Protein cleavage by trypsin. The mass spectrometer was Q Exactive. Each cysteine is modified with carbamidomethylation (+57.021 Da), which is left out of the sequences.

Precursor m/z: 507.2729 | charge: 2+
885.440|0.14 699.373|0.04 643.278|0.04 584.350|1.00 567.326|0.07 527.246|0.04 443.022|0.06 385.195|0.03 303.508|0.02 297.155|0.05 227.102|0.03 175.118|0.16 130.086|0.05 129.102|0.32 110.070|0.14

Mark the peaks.
175.118: y1 +R, 584.350: y5, 699.373: y6 +D, 885.440: y8 +DA, 527.246: b5, 567.326: y5-17, 227.102: b2-17, 297.155: b3-18

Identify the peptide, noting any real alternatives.
KDADPAQLR 0.99